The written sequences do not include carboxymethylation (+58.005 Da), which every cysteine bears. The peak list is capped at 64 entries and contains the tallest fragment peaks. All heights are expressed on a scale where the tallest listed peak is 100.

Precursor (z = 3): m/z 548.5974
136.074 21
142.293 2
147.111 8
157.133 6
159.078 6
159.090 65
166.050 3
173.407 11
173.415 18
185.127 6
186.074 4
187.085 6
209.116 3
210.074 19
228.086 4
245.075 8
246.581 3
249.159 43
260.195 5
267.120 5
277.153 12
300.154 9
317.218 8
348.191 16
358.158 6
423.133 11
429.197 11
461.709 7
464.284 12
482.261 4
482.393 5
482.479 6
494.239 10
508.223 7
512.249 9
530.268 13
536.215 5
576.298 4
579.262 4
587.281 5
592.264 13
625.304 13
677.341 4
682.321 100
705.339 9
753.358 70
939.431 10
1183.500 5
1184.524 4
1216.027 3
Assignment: YIALDEWAGCFGIK [99%]
Calculated mass: 1642.7701 Da
Intensity explained: 76%
Assigned peaks:
* 147.111 = y1
* 260.195 = y2
* 317.218 = y3
* 464.284 = y4
* 625.304 = y5
* 682.321 = y6
* 753.358 = y7
* 939.431 = y8
* 1183.500 = y10
* 592.264 = y10++
* 494.239 = y13+++
* 277.153 = b2
* 348.191 = b3
* 576.298 = b5
* 705.339 = b6
* 461.709 = y8-NH3++
* 249.159 = a2
* 157.133 = internal-IA-CO
* 185.127 = internal-IA
* 245.075 = internal-DE
* 300.154 = internal-ALD
* 358.158 = internal-LDE
* 423.133 = internal-GCFG
* 429.197 = internal-ALDE
* 136.074 = imm. Y
* 159.090 = imm. W

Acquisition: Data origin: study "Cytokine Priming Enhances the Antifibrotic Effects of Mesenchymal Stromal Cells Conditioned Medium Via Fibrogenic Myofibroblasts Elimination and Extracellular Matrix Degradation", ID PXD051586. Source species: Homo sapiens. Sample details: strain: adipose-derived mesenchymal stromal cells; material: conditioned medium; treatment: none (resting); extract: proteins retained on 3 kDa filter. The protein sample was treated with trypsin for digestion. The experiment used Orbitrap Fusion as its mass spectrometer.